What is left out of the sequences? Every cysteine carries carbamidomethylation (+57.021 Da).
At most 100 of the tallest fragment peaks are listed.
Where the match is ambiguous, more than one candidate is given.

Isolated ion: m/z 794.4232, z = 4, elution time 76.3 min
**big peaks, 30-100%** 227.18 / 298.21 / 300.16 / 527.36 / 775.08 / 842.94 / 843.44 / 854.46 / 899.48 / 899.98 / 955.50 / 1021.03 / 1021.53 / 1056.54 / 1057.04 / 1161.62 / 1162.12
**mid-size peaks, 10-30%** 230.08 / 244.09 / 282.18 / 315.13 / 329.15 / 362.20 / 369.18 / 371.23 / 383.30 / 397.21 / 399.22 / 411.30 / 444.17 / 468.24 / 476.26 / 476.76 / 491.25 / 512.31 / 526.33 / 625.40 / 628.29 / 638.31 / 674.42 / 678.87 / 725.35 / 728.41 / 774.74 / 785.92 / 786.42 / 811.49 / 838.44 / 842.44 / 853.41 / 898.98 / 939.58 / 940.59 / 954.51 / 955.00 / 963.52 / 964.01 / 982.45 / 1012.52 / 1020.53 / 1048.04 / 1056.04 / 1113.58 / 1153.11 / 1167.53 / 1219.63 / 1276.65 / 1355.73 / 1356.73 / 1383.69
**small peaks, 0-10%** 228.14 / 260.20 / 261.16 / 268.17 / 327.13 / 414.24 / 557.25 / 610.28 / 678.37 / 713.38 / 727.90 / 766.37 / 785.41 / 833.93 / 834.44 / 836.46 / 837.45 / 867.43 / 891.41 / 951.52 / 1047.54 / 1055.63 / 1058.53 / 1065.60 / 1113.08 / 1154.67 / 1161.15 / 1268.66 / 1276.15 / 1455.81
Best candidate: LIAIDVNDPIADQLNDVSDVDKHFPGLLK
Confidence in the match: 0.99
Next best: nothing close
Calculated monoisotopic mass: 3173.6608 Da
Mass error: +0.9 ppm
Explained intensity: 40%
Protein match: Inorganic pyrophosphatase (PSYICH_LOCUS2874, A0A9P0CF18)
Protein's organism: Psylliodes chrysocephalus
Precursor neutral mass: 3173.664 Da
Order not shown by the fragments: N7-D8, D12-Q13, S18-D21, P25-L27, L28-K29
Identified fragments: 227.18: b2 | 260.20: y2 | 268.17: internal PGL | 282.18: internal PIA | 298.21: b3 | 300.16: internal AID | 315.13: internal ADQ | 327.13: internal NDP | 329.15: internal DVN | 383.30: a4 | 397.21: internal DPIA | 411.30: b4 | 444.17: internal DVND | 526.33: b5 | 527.36: y5 | 625.40: b6 | 674.42: y6 | 678.37: y12²⁺ | 678.87: y12²⁺ isotope | 727.90: y13²⁺ | 785.41: y14²⁺ | 785.92: y14²⁺ isotope | 786.42: y14²⁺ 2nd isotope | 811.49: y7 | 833.93: y15-NH3²⁺ | 834.44: b23³⁺ | 836.46: b8-H2O | 842.44: y15²⁺ | 854.46: b8 | 898.98: y16²⁺ | 939.58: y8 | 951.52: b9 | 954.51: y17-NH3²⁺ | 955.00: y17-NH3²⁺ isotope | 955.50: y17-NH3²⁺ 2nd isotope | 1020.53: y18²⁺ | 1047.54: y19-NH3²⁺ | 1048.04: y19-NH3²⁺ isotope | 1056.04: y19²⁺ | 1355.73: y12 | 1356.73: y12 isotope

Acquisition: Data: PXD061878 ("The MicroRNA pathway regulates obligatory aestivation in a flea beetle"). Origin (species): Psylliodes chrysocephalus. Recorded for this sample: material: whole body, adult females (pool of 4). Proteins were subjected to digestion with trypsin. Acquired on Q Exactive with HCD.